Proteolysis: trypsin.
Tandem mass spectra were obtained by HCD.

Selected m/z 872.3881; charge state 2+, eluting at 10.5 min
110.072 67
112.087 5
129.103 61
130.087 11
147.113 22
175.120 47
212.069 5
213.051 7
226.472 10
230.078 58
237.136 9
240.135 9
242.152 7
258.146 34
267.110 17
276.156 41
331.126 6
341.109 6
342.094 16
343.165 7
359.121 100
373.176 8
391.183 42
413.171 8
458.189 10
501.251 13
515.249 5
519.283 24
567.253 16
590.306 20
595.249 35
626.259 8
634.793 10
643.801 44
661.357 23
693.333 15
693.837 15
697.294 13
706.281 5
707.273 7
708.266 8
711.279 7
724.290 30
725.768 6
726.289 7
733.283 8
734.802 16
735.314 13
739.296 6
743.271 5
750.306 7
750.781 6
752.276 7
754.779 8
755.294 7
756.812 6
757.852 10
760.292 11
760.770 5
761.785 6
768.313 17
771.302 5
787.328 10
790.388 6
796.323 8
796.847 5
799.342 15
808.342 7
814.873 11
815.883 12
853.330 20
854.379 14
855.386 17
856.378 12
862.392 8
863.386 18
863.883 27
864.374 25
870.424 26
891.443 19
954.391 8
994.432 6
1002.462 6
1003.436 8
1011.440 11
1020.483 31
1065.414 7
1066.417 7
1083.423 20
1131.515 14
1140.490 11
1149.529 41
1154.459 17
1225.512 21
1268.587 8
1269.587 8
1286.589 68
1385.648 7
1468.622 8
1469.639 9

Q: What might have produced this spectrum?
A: {"DNEVHEETEAAKDEK": "99%"}

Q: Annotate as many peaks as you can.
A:
- immonium H, 110.072
- y1-H2O, 129.103
- y1-NH3, 130.087
- y1, 147.113
- b2-H2O, 212.069
- b2-NH3, 213.051
- b2, 230.078
- int VH, 237.136
- y2-H2O, 258.146
- int HE, 267.110
- y2, 276.156
- a3, 331.126
- b3-H2O, 341.109
- b3-NH3, 342.094
- b3, 359.121
- y3-H2O, 373.176
- y3, 391.183
- b4, 458.189
- y4, 519.283
- a5, 567.253
- y5, 590.306
- b5, 595.249
- y11-H2O^2+, 634.793
- y11^2+, 643.801
- y6, 661.357
- y12^2+, 693.333
- y12^2+ iso1, 693.837
- b6-H2O, 706.281
- b6-NH3, 707.273
- b6, 724.290
- b13-NH3^2+, 726.289
- b13^2+, 734.802
- y13^2+, 757.852
- y7, 790.388
- b14^2+, 799.342
- y14^2+, 814.873
- b7, 853.330
- prec-H2O^2+, 863.386
- prec-NH3^2+, 863.883
- y8, 891.443
- b8, 954.391
- y9-H2O, 1002.462
- y9, 1020.483
- b9-H2O, 1065.414
- b9-H2O iso1, 1066.417
- b9, 1083.423
- y10-H2O, 1131.515
- y10, 1149.529
- b10, 1154.459
- b11, 1225.512
- y11-H2O, 1268.587
- y11-H2O iso1, 1269.587
- y11, 1286.589
- y12, 1385.648
- b13, 1468.622

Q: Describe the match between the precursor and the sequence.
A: +1.2 ppm, based on a calculated m/z of 872.3870.

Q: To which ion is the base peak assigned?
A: m/z 359.121 is assigned as b3, that is, the first 3 residues (DNE), charge 1+.